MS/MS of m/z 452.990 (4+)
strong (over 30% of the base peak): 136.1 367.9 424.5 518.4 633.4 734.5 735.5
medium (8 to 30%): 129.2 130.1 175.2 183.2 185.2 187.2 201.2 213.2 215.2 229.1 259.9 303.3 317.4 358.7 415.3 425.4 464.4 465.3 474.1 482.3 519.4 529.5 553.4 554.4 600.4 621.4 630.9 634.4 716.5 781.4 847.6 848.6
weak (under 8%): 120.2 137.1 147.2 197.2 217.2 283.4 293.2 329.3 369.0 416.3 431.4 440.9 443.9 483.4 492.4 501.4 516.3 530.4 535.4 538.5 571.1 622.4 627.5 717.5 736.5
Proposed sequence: EIKEAYEVLTDSQKR
Confidence in the match: 99%
Formula: C78H129N21O28; Bonds covered: 7 of 14; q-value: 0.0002
Peak identities:
136.1: Y immonium
734.5: y6 or b6
424.5: y7(2+)
367.9: b6(2+) or y6(2+)
633.4: y5
518.4: y4
553.4: b5-H2O
474.1: y8(2+)
529.5: b9-H2O(2+) or y9-H2O(2+)
847.6: y7
175.2: y1
215.2: a2
634.4: y5 M+1
716.5: b6-H2O or y6-H2O
317.4: y5(2+)
415.3: y7-H2O(2+)
848.6: y7 M+1
519.4: y4 M+1
259.9: y4(2+)
303.3: y2
431.4: y3
501.4: y4-NH3

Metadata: The peptides come from proteins digested with trypsin. Precursors were fragmented using HCD; instrument: Orbitrap Fusion. Fragment m/z values are accurate only to about 0.5.